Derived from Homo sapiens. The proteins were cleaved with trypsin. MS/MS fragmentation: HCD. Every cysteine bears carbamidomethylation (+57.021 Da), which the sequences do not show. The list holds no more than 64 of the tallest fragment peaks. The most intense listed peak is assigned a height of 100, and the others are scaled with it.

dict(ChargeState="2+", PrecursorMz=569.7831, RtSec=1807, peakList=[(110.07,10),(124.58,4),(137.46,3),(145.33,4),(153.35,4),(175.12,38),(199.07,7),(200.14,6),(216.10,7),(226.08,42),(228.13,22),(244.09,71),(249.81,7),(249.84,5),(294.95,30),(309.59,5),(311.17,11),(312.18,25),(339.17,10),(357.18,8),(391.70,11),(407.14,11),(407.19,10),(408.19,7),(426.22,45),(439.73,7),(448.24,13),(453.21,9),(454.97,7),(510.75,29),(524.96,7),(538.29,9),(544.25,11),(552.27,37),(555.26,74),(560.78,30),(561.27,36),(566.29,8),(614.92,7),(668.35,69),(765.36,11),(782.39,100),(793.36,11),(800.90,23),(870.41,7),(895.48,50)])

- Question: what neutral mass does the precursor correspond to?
  That works out to 1137.552 Da: (m/z − 1.00728) × 2.

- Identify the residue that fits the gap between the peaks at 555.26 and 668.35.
  The peaks are 113.09 apart, matching leucine or isoleucine (L/I) with residue mass 113.08.

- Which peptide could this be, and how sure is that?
  ENLNLENHR
Confidence in the match: confident
Not ruled out: -

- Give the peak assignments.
  110.07 H immonium; 175.12 y(1); 200.14 internal-NL-CO; 216.10 a(2); 226.08 b(2)-H2O; 228.13 internal-NL; 244.09 b(2); 312.18 y(2); 339.17 b(3)-H2O; 357.18 b(3); 391.70 y(6)++; 426.22 y(3); 439.73 y(7)-NH3++; 448.24 y(7)++; 453.21 b(4)-H2O; 555.26 y(4); 560.78 p-H2O++; 561.27 p-NH3++; 566.29 b(5)-H2O; 668.35 y(5); 765.36 y(6)-NH3; 782.39 y(6); 895.48 y(7)

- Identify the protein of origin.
  Zinc finger protein 18 (ZNF18, P17022), residues 296 to 304.

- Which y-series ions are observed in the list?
  y1, y2, y3, y4, y5, y6 and y7.

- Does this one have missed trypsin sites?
  None were missed.

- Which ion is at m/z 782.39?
  m/z 782.39 is identified as y(6), representing the last 6 residues (NLENHR), charge 1+.